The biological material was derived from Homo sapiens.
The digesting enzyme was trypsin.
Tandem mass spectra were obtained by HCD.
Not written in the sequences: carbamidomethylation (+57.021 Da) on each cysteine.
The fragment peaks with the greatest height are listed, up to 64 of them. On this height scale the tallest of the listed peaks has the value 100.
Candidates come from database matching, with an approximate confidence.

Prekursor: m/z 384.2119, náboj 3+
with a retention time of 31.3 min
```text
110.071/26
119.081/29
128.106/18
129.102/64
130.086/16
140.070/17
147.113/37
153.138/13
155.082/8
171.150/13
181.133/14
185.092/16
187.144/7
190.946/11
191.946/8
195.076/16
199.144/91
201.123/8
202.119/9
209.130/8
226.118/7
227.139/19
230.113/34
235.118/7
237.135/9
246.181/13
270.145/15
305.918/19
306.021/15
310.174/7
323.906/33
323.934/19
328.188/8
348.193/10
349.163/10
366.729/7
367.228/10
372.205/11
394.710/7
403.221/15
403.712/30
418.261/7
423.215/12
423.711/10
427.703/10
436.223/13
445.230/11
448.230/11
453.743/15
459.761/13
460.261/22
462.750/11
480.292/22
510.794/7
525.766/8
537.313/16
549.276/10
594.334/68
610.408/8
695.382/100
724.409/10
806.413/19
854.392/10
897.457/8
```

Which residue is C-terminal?
The residue is lysine (K).

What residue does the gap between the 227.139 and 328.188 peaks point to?
A difference of 101.049 is observed; it matches threonine (T), residue mass 101.048.

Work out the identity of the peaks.
147.113 y1; 246.181 y2; 480.292 y4; 537.313 y5; 594.334 y6; 695.382 y7; 348.193 y7(2+); 462.750 y9(2+); 227.139 b2; 328.188 b3; 129.102 y1-H2O; 130.086 y1-NH3; 806.413 y8-NH3; 403.221 y8-H2O(2+); 403.712 y8-NH3(2+); 453.743 y9-H2O(2+); 209.130 b2-H2O; 310.174 b3-H2O; 199.144 a2; 155.082 int GP; 202.119 int TQ-CO; 230.113 int TQ; 235.118 int PH; 237.135 int HV; 349.163 int GGPH; 110.071 immonium H

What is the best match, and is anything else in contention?
(+42.01)-ALTQTGGPHVK [99%]